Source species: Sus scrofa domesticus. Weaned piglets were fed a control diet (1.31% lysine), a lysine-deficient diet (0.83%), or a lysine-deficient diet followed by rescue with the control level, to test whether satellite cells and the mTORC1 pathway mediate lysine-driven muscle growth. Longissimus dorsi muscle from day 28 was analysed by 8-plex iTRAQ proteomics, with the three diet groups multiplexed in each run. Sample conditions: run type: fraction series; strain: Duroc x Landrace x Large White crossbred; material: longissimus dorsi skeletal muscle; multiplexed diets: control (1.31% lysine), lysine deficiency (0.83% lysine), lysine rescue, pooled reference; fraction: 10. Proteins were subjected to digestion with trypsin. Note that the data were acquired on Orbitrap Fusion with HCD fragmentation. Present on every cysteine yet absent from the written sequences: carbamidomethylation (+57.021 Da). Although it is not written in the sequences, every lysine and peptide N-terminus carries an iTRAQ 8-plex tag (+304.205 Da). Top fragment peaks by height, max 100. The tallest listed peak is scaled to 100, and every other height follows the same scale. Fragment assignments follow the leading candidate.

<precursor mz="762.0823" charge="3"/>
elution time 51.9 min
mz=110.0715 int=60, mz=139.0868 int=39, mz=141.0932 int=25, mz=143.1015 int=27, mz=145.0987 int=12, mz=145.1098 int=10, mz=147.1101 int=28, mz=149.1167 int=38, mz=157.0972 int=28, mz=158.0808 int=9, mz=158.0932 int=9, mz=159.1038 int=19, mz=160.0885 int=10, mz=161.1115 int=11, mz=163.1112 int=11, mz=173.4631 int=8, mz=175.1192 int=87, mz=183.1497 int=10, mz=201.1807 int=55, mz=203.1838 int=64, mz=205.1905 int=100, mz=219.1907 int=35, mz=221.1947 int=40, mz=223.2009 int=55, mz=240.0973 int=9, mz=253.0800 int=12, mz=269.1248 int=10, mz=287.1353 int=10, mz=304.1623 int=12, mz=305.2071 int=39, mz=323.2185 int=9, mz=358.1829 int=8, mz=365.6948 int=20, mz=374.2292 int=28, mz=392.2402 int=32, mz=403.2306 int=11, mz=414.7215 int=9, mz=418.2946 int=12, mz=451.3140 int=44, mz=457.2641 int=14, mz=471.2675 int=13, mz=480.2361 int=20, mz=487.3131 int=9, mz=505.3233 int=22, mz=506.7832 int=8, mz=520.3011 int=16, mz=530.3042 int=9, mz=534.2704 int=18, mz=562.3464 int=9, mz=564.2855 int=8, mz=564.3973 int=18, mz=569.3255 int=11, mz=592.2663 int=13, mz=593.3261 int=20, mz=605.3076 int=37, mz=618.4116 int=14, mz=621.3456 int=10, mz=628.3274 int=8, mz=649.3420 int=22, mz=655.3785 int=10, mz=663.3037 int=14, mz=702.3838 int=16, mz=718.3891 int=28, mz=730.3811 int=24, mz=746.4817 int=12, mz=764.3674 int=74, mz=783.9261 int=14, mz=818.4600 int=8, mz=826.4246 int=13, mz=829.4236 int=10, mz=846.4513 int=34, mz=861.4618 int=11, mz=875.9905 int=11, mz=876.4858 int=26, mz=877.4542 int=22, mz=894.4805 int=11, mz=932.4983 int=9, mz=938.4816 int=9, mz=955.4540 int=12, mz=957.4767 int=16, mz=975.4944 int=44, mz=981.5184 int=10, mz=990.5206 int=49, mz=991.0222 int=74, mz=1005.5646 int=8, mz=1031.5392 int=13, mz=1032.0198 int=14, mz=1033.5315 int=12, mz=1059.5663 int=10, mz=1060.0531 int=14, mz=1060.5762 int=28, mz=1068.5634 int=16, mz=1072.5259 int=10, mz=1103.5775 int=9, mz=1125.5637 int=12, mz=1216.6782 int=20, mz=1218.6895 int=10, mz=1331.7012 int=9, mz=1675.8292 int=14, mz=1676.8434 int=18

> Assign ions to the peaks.
158.0932 = y1-NH3; 175.1192 = y1; 287.1353 = y2-NH3; 304.1623 = y2; 392.2402 = b1; 403.2306 = y3; 414.7215 = y7-H2O^2+; 520.3011 = b2; 534.2704 = y4; 605.3076 = y5; 621.3456 = a3; 649.3420 = b3; 655.3785 = b6^2+; 718.3891 = y6; 764.3674 = b4; 783.9261 = b8^2+; 818.4600 = y11^2+; 829.4236 = y7-NH3; 846.4513 = y7; 875.9905 = b10^2+; 877.4542 = b5; 932.4983 = b11-H2O^2+; 938.4816 = y13-NH3^2+; 957.4767 = y8-H2O; 975.4944 = y8

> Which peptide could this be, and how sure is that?
SQEDLKEQLAMVER [99%]